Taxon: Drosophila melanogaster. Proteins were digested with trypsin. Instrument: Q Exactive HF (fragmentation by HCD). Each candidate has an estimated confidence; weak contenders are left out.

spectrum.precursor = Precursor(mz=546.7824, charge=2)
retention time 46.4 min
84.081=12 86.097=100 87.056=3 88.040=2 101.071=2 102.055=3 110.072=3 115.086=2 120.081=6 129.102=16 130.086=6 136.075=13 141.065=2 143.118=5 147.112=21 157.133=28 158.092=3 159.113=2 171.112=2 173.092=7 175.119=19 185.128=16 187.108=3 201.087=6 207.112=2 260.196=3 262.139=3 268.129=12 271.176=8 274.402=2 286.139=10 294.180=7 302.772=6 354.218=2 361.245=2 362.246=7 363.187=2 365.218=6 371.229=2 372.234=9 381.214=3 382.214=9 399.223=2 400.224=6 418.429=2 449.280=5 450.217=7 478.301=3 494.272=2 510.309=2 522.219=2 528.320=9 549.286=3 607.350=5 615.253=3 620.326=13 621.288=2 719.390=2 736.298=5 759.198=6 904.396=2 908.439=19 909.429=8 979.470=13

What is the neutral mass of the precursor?
Using (m/z − 1.00728) × 2, the mass is 1091.550 Da.

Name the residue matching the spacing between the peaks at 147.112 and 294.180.
gap=147.068; residue=phenylalanine (F); residue mass=147.068

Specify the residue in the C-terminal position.
Lysine, i.e. K.

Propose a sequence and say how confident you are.
IAGDEELAFK (0.99)

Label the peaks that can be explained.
{"immonium K-NH3": 84.08, "immonium L/I": 86.10, "immonium D": 88.04, "immonium E": 102.06, "immonium F": 120.08, "y1-H2O": 129.10, "y1-NH3": 130.09, "y1": 147.11, "a2": 157.13, "b2": 185.13, "y2": 294.18, "y3": 365.22, "y4": 478.30, "y8": 908.44, "y9": 979.47}
Probable second peptide in the scan: KYDDVDVSVAVSTDK (3+, m/z 547.61): y2 262.14, y3 363.19, y4 450.22, b4 522.22, y5 549.29, y6 620.33, b5 621.29, y7 719.39